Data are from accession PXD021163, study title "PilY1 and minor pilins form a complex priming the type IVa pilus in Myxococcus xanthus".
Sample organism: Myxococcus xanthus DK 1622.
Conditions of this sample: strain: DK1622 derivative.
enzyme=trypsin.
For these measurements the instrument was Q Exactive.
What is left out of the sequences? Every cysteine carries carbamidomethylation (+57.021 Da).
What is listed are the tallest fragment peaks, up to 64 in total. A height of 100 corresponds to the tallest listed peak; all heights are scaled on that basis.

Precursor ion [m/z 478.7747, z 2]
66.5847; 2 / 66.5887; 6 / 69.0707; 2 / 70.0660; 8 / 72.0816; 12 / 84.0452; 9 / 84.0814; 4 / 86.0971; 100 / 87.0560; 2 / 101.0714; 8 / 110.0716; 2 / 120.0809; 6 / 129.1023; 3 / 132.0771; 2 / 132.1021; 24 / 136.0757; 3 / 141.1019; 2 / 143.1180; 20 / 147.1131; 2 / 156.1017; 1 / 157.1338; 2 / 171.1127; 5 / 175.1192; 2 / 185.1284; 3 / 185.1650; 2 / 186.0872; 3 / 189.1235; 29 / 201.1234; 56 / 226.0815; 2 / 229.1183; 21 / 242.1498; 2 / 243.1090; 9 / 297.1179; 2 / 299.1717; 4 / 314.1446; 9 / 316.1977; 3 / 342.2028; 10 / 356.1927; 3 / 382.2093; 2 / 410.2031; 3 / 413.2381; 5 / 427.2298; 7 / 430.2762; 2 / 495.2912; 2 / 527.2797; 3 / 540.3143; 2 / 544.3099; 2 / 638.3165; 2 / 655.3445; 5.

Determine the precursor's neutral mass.
The m/z less the proton mass (1.00728), all multiplied by 2, is 955.535 Da.

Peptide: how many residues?
9 residues long.

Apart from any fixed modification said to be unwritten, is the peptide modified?
No.

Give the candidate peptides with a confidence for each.
DIIANQLGL, very strong

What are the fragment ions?
132.1021 (y1 +L) | 189.1235 (y2 +G) | 544.3099 (y5 +NQL) | 229.1183 (b2 +DI) | 342.2028 (b3 +I) | 413.2381 (b4 +A) | 527.2797 (b5 +N) | 655.3445 (b6 +Q) | 171.1127 (y2-H2O) | 638.3165 (b6-NH3) | 201.1234 (a2) | 157.1338 (int(IA-CO)) | 185.1284 (int(IA)) | 186.0872 (int(AN)) | 242.1498 (int(QL)) | 243.1090 (int(NQ)) | 299.1717 (int(IAN)) | 314.1446 (int(ANQ)) | 356.1927 (int(NQL)) | 427.2298 (int(IANQ)) | 84.0452 (imm. Q-NH3) | 86.0971 (imm. L/I) | 87.0560 (imm. N) | 101.0714 (imm. Q)

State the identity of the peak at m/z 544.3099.
m/z 544.3099 is identified as y5, representing the last 5 residues (NQLGL), charge 1+.

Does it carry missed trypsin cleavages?
Missed cleavages: none.

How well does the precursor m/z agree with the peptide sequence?
The calculated value is m/z 478.7742, and the resulting error is +1.0 ppm.

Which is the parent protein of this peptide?
Acyl-CoA dehydrogenase (MXAN_4304, Q1D4E4), residues 371 to 379.